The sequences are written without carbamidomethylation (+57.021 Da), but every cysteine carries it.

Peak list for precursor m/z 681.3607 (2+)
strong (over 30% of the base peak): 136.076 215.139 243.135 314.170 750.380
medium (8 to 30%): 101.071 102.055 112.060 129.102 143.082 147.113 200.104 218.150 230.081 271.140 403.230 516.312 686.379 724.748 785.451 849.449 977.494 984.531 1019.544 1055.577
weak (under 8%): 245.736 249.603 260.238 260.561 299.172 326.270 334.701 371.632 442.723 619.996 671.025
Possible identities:
- LEAAQVSM[Oxidation]LGQAK | 0.99
Mods: oxidation on M8; Elemental formula: C57H100N16O20S; Theoretical neutral mass: 1360.7021 Da; Explained intensity: 72%; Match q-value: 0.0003; Source protein: Chaperonin GroEL (groEL, S5ZQ70); Measured neutral mass: 1360.707 Da
Fragment ions: 101.07: imm(Q); 102.06: imm(E); 129.10: y1-H2O; 143.08: int AA; 147.11: y1; 200.10: int AQ; 215.14: a2; 218.15: y2; 243.14: b2; 271.14: int AAQ; 299.17: int AQV; 314.17: b3; 403.23: y4; 516.31: y5; 686.38: y7-CH4SO; 750.38: y7; 785.45: y8-CH4SO; 849.45: y8; 1055.58: y11-CH4SO

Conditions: The sample: organism: Treponema pedis; material: cell pellet. The protein sample was treated with trypsin for digestion. Analysis was carried out on Q Exactive.